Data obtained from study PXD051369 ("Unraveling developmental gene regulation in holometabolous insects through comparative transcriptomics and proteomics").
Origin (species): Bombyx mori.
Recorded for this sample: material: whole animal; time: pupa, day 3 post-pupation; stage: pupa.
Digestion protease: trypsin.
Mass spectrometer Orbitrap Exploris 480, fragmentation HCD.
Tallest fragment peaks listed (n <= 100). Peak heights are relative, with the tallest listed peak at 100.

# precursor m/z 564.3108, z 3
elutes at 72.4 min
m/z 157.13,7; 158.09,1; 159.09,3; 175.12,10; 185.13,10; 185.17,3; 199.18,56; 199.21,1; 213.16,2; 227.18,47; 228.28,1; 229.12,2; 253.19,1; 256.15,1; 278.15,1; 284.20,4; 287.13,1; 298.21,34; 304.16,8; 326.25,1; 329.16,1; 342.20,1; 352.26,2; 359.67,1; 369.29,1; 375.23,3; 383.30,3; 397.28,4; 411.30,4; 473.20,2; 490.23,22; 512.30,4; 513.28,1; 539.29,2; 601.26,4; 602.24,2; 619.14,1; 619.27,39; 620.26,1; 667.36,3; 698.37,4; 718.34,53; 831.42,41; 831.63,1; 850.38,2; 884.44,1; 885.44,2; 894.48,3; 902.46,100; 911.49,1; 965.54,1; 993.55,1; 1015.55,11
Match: GDRPLQLNVWHSIR (strong)
Modified residues: none; Molecular formula: C75H119N25O20; Monoisotopic mass: 1689.9063 Da; Measured neutral mass: 1689.911 Da
Ion assignments:
y(1)-17	158.09
imm. W	159.09
y(1)	175.12
b(3)	329.16
y(3)	375.23
y(4)	512.30
b(5)	539.29
b(6)	667.36
y(5)	698.37
b(8)	894.48
y(7)	911.49
b(9)	993.55
Likely co-fragmented peptide: LLALVEGEER [z=2] - b(2) 227.18, b(3) 298.21, y(2) 304.16, b(4) 411.30, y(4) 490.23, y(5) 619.27, y(6) 718.34, y(7) 831.42, y(8) 902.46, y(9) 1015.55